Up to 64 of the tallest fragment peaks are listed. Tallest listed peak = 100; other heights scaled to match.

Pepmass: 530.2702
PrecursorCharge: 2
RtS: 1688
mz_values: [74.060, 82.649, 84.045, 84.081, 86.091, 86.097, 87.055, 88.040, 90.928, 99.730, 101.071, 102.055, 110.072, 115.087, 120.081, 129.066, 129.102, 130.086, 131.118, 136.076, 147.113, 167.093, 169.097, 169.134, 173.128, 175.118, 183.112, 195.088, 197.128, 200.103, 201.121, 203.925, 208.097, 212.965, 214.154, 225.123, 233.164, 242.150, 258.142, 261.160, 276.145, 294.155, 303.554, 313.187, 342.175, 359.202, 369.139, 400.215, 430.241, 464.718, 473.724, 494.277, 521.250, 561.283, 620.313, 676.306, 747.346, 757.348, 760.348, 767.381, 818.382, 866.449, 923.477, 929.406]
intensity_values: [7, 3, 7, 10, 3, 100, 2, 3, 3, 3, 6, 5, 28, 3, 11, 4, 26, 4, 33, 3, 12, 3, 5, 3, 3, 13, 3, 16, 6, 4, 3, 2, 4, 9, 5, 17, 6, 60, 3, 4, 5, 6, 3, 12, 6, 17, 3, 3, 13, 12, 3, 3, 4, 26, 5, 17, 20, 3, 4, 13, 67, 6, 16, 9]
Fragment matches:
mz,ion
175.118,y(1)
359.202,y(3)
430.241,y(4)
561.283,y(5)
676.306,y(6)
747.346,y(7)
818.382,y(8)
473.724,y(9)++
242.150,b(2)
313.187,b(3)
342.175,y(3)-NH3
929.406,y(9)-NH3
464.718,y(9)-H2O++
225.123,b(2)-NH3
214.154,a(2)
169.097,int AP
200.103,int QA
84.045,Imm-Q-NH3
86.097,Imm-L/I
88.040,Imm-D
101.071,Imm-Q
Ranked matches:
* LQAADMAPSR (90%)
PTMs: none; Theoretical neutral mass: 1058.5179 Da; Bond coverage: 8 of 9; From protein: Microtubule-associated protein 4 (MAP4, P36225); Residues: 245-254; Order not fixed by the main ion series: P8-S9
Likely co-fragmented peptide: HGVFVGSAMR, charge 2, m/z 530.77; its peaks: b(2) 195.088, b(3) 294.155, y(5) 521.250, y(8) 866.449, y(9) 923.477

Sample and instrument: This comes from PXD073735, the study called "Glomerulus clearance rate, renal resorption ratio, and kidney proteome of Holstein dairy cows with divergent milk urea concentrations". The origin of the sample is Bos taurus. Recorded for this sample: strain: German Holstein; material: kidney cortex and medulla; medium: total mixed ration, 15% crude protein. Proteolytic enzyme: trypsin. Measured on Q Exactive HF.